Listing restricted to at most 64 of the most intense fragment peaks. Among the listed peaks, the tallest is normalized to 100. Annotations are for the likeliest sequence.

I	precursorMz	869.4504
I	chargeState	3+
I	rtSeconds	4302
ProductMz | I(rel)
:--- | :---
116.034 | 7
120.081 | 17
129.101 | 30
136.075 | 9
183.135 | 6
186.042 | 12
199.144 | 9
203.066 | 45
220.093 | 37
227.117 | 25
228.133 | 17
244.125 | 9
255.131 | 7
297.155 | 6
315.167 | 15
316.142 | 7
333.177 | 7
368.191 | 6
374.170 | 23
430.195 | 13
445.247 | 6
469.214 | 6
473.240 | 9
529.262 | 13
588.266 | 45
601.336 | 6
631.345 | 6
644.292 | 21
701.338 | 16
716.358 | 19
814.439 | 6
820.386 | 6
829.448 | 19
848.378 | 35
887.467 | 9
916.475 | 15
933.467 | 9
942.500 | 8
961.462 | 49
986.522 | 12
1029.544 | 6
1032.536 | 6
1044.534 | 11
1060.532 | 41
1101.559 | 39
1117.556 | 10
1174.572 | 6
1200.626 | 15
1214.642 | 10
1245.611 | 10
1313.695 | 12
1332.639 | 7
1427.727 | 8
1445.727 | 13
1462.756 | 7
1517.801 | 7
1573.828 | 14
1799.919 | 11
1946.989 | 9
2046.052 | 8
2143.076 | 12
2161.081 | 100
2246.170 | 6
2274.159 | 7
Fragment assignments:
120.081 imm(F)
203.066 y2-NH3
220.093 y2
228.133 internal-IN
297.155 b3-H2O
315.167 b3
333.177 y3
374.170 internal-PEF
430.195 b4
473.240 internal-PEFV
529.262 b5
588.266 internal-PEFVD
644.292 b6
814.439 y16-H2O^2
820.386 a8
848.378 b8
933.467 a9
961.462 b9
1032.536 a10
1060.532 b10
1117.556 b11
1174.572 b12
1245.611 b13
1332.639 b14
1427.727 b15-H2O
1445.727 b15
1573.828 b16
1799.919 b18
1946.989 b19
2046.052 b20
2143.076 b21-H2O
2161.081 b21
2246.170 a22
2274.159 b22
Likeliest peptide: DKADVDGFLVGGASLKPEFVDIINS
P(correct): 0.99
Lower-ranked matches: none
Modifications: none
Chemical formula: C117H184N28O39
Theoretical neutral mass: 2605.3275 Da
Precursor mass error: +0.7 ppm
Bonds covered: 19 of 24
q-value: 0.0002

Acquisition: Peptides were generated by digestion with trypsin.